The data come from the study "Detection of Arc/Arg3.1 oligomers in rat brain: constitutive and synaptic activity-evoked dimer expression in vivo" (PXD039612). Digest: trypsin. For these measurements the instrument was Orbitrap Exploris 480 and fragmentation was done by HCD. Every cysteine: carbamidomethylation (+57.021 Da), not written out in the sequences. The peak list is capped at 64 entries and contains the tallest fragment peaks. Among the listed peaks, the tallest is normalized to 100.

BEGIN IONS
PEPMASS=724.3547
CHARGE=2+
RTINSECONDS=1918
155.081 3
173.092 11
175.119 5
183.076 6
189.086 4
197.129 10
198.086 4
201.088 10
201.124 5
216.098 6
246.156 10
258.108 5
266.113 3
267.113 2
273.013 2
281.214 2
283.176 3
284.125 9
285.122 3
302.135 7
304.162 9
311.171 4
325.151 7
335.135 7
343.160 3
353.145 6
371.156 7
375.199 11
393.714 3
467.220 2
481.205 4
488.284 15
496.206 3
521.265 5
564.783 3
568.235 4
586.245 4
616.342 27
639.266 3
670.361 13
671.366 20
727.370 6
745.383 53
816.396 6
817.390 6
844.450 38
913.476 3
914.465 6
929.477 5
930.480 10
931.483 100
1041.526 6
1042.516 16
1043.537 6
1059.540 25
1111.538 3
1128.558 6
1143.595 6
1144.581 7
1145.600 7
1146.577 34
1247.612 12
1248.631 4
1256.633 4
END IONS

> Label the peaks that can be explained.
173.092: a2+; 175.119: y1+; 183.076: b2-H2O+; 189.086: int TS; 198.086: int SQ-H2O; 201.088: b2+; 216.098: int SQ; 246.156: y2+; 258.108: int EQ; 284.125: b3-H2O+; 302.135: b3+; 371.156: b4-H2O+; 375.199: y3+; 488.284: y4+; 521.265: y9-H2O++; 564.783: y10-H2O++; 586.245: b6-H2O+; 616.342: y5+; 727.370: y6-H2O+; 745.383: y6+; 844.450: y7+; 913.476: y8-H2O+; 914.465: y8-NH3+; 931.483: y8+; 1041.526: y9-H2O+; 1042.516: y9-NH3+; 1059.540: y9+; 1128.558: y10-H2O+; 1146.577: y10+; 1247.612: y11+

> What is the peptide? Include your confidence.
{"EATSQSVEQLEAR": "high"}

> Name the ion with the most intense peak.
The peak at m/z 931.483 is assigned to y8+, which represents the last 8 residues (SVEQLEAR), charge 1+.

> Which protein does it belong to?
Homer protein homolog 3 (Homer3, Q9Z2X5), residues 248 to 260.

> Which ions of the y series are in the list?
y1, y2, y3, y4, y5, y6, y7, y8, y9, y10 and y11.